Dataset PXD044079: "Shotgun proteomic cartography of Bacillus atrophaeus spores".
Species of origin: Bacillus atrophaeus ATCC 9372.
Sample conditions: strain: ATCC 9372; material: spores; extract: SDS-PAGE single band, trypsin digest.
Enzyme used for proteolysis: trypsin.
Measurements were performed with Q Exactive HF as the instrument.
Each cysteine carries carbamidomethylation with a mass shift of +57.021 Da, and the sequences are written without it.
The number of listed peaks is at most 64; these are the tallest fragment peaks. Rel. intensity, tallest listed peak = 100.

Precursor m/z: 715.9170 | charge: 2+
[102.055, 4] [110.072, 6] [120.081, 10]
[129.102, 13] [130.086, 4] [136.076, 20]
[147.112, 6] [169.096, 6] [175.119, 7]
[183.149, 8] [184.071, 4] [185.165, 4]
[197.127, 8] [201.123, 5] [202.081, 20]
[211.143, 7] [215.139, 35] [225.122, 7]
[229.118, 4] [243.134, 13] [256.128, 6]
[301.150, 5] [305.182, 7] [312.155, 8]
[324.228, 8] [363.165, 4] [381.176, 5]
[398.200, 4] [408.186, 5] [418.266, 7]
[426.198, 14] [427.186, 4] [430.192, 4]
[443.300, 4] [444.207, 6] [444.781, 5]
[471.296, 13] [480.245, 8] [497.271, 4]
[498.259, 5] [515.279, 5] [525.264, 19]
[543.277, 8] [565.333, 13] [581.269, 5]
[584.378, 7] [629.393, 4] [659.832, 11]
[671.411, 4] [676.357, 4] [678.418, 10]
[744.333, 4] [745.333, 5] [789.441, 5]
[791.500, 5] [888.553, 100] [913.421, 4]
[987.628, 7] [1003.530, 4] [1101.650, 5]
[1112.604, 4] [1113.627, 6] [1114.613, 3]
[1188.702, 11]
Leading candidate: ELSNVPIIFLSAK [very high]
Formula: C67H111N15O19; Precursor error: +1.0 ppm; Intensity explained: 73%; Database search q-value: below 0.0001; Residues the ladder does not order: E1-L2, S3-N4, S11-A12
Assignments: 147.11 y1 +K | 305.18 y3 +SA | 418.27 y4 +L | 565.33 y5 +F | 678.42 y6 +I | 791.50 y7 +I | 888.55 y8 +P | 444.78 y8^2+ | 987.63 y9 +V | 1188.70 y11 +SN | 243.13 b2 +EL | 444.21 b4 +SN | 543.28 b5 +V | 129.10 y1-H2O | 130.09 y1-NH3 | 201.12 y2-NH3 | 225.12 b2-H2O | 312.16 b3-H2O | 426.20 b4-H2O | 427.19 b4-NH3 | 525.26 b5-H2O | 102.06 a1 | 215.14 a2 | 515.28 a5 | 183.15 int(PI-CO) | 184.07 int(SN-H2O) | 197.13 int(VP) | 202.08 int(SN) | 211.14 int(PI) | 301.15 int(SNV) | 324.23 int(PII) | 398.20 int(SNVP) | 471.30 int(PIIF) | 584.38 int(PIIFL) | 671.41 int(PIIFLS) | 120.08 Imm-F